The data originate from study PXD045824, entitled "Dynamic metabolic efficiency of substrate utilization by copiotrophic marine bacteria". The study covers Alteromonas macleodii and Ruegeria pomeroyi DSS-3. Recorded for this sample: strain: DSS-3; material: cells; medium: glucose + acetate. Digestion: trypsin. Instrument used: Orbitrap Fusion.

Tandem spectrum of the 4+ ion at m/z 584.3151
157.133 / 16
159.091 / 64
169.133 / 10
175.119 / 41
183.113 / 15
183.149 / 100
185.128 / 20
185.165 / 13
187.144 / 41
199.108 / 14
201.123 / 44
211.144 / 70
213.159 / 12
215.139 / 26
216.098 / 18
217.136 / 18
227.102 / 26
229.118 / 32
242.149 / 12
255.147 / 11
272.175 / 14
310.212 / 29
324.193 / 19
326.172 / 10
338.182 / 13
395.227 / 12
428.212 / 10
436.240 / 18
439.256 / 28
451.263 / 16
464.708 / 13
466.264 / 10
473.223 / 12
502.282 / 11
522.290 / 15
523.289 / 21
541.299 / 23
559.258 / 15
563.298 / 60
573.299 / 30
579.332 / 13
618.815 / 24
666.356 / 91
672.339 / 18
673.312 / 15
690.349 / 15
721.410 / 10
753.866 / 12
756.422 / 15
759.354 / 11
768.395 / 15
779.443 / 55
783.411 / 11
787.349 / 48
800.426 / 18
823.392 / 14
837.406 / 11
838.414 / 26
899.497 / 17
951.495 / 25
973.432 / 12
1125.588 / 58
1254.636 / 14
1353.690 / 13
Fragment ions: {"a2": 201.123, "b2": 229.118, "internal VPI": 310.212, "b3-18": 324.193, "internal VEP": 326.172, "internal IHS": 338.182, "b4-18": 395.227, "y4": 436.240, "internal PIVE": 439.256, "b5-18": 466.264, "b6-18": 523.289, "b6": 541.299, "y10(2+)": 563.298, "y5": 573.299, "y11-18(2+)": 618.815, "b7": 672.339, "y7": 800.426, "y8": 899.497, "y10": 1125.588, "y11": 1254.636, "y12": 1353.690}
Top candidate: EVIAAGMVPIVEPEVNIHSTTK (fairly confident, 90%)
Modified residues: none
Molecular formula: C103H172N26O33S
Theoretical neutral mass: 2333.2301 Da
Mass error: +0.5 ppm
Intensity explained: 33%
Bond coverage: 10 of 21
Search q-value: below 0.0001
Source protein: fructose-bisphosphate aldolase (fda, Q5LS70)
Residues: 164-185
Taxon: Ruegeria pomeroyi